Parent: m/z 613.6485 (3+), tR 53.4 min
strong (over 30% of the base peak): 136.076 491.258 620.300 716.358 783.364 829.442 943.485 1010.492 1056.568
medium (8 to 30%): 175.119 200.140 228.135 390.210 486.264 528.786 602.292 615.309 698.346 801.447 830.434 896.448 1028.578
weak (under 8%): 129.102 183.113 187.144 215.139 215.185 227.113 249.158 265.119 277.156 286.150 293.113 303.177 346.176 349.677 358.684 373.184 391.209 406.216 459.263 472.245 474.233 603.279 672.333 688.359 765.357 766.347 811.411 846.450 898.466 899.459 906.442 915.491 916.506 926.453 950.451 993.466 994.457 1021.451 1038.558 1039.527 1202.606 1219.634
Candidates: {"SRLEETINLYETSQR": 0.99}
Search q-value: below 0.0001
Measured neutral mass: 1837.924 Da
Ion assignments:
y1+ 175.12
y2+ 303.18
y3+ 390.21
y4+ 491.26
y5+ 620.30
y6+ 783.36
y7+ 896.45
y8+ 1010.49
b4+ 486.26
b5+ 615.31
b6+ 716.36
b6++ 358.68
b7+ 829.44
b8+ 943.49
b8++ 472.25
b9+ 1056.57
b9++ 528.79
b10+ 1219.63
y2-NH3+ 286.15
y3-NH3+ 373.18
y4-NH3+ 474.23
y5-H2O+ 602.29
y5-NH3+ 603.28
y6-H2O+ 765.36
y8-NH3+ 993.47
b2-NH3+ 227.11
b6-H2O+ 698.35
b6-H2O++ 349.68
b7-H2O++ 406.22
b8-NH3+ 926.45
b9-H2O+ 1038.56
b10-NH3+ 1202.61
a6+ 688.36
a7+ 801.45
a8+ 915.49
a9+ 1028.58
int. TI-CO 187.14
int. IN-CO 200.14
int. TI 215.14
int. IN 228.14
int. LY-CO 249.16
int. YE-CO 265.12
int. LY 277.16
int. YE 293.11
Y immonium 136.08

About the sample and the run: The sample material stems from Nasonia vitripennis. Digestion: trypsin. Analysis was carried out on Q Exactive HF.